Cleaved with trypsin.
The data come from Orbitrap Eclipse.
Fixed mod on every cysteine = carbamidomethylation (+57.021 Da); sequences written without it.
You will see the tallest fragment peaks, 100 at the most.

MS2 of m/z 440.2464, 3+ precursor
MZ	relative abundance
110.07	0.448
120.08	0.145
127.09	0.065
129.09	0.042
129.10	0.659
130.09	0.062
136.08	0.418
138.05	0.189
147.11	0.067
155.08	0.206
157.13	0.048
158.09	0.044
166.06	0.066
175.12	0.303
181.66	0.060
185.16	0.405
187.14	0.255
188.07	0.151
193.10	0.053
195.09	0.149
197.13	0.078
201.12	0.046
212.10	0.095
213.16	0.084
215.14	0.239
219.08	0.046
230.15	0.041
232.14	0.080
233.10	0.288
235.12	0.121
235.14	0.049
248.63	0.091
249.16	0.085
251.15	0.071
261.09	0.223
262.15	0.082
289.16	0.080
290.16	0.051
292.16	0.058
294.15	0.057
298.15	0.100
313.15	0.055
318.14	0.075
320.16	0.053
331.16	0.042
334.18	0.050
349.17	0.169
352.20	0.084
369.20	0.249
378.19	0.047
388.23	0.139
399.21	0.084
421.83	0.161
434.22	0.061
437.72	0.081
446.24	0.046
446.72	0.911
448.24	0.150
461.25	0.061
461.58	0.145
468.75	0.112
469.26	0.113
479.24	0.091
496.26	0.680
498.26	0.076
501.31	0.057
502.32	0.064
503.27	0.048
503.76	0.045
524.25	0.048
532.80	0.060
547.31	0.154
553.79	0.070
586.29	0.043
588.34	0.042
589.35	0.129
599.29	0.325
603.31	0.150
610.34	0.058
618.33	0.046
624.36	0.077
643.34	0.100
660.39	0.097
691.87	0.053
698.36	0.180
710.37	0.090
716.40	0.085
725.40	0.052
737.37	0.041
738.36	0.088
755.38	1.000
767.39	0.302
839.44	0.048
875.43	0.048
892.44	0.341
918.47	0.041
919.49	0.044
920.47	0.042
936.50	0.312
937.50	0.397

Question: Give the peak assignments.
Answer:
175.12 → y1 +R
232.14 → y2 +G
369.20 → y3 +H
599.29 → y5 +TE
698.36 → y6 +V
755.38 → y7 +G
892.44 → y8 +H
446.72 → y8 2+
503.27 → y9 2+ +I
553.79 → y10 2+ +T
213.16 → b2 +VL
158.09 → y1-NH3
737.37 → y7-H2O
738.36 → y7-NH3
437.72 → y8-H2O 2+
185.16 → a2
294.15 → internal HGV
352.20 → internal TIH
110.07 → imm(H)

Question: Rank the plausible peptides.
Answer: VLTIHGVTEHGR, firm
Probably mixed in: MELPGYKPNTKPHSR (4+), giving b2 261.09, y2 262.15, y3 399.21, y4 496.26, y5 624.36, y6 725.40, y7 839.44, y8 936.50